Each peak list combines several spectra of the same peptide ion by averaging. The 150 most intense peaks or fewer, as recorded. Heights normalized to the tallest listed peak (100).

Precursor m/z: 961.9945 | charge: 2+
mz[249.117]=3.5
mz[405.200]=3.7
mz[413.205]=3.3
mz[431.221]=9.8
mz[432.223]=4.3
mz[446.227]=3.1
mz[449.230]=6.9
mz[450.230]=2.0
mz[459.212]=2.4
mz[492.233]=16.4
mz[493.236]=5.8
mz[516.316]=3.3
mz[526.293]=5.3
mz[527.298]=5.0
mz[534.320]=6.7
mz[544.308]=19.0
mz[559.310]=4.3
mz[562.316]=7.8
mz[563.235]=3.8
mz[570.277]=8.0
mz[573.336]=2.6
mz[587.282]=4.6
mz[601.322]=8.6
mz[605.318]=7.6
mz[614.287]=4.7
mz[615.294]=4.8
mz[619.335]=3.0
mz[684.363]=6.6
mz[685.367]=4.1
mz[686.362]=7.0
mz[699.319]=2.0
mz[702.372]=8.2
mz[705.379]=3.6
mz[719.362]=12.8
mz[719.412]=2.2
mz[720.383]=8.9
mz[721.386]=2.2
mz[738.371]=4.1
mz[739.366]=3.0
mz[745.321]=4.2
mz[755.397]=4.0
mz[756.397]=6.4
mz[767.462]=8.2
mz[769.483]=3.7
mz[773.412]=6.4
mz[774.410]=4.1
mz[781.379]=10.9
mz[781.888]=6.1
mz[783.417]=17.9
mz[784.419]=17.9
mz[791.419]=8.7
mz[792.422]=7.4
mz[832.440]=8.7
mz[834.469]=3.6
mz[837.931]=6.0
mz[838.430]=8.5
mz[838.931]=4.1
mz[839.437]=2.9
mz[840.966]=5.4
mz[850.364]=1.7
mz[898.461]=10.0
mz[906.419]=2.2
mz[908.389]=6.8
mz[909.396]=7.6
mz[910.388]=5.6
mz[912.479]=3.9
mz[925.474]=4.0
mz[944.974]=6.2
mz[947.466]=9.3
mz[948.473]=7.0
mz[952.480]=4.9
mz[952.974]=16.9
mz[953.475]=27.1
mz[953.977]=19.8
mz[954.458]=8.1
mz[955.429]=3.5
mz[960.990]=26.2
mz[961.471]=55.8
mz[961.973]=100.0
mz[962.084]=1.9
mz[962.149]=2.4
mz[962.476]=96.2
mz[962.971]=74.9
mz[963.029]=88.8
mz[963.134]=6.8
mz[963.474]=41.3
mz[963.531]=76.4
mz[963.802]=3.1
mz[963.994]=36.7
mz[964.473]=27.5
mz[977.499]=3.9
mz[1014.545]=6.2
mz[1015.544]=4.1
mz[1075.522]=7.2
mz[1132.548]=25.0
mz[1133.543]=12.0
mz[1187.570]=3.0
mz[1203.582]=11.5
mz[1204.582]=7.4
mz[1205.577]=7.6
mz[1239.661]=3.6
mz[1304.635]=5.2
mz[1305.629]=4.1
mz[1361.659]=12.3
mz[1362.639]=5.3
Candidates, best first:
- FTLSLGTAGQDLNLSTER [0.99]
Mods: none
Formula: C82H135N23O30
Calculated monoisotopic mass: 1921.9745 Da
Bonds covered: 14 of 17
Residues whose order the peaks leave open: F1-T2, T16-R18
Fragment ions: y3 = 405.200, y4 = 492.233, y5 = 605.318, y6 = 719.362, y7 = 832.440, y8 = 947.466, y9 = 1075.522, y10 = 1132.548, y11 = 1203.582, y12 = 1304.635, y13 = 1361.659, y15 2+ = 781.379, y16 2+ = 837.931, b2 = 249.117, b4 = 449.230, b5 = 562.316, b6 = 619.335, b7 = 720.383, b8 = 791.419, b4-H2O = 431.221, b5-H2O = 544.308, b6-H2O = 601.322, b7-H2O = 702.372, b8-H2O = 773.412, b12-NH3 = 1187.570, a5 = 534.320, parent-H2O 2+ = 952.974, parent-NH3 2+ = 953.475, parent 2+ = 961.973, b4-H2O iso1 = 432.223, b4 iso1 = 450.230, y4 iso1 = 493.236, b7 iso1 = 721.386, b8-H2O iso1 = 774.410, y15 2+ iso1 = 781.888, b8 iso1 = 792.422, y16 2+ iso1 = 838.430, y16 2+ iso2 = 838.931, y16 2+ iso3 = 839.437, y8 iso1 = 948.473, parent-NH3 2+ iso1 = 953.977, parent 2+ iso1 = 962.476, parent 2+ iso2 = 962.971, parent 2+ iso3 = 963.474, y10 iso1 = 1133.543, y11 iso1 = 1204.582, y11 iso2 = 1205.577, y12 iso1 = 1305.629

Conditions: The material is from Zea mays. Method used for fragmentation: CID.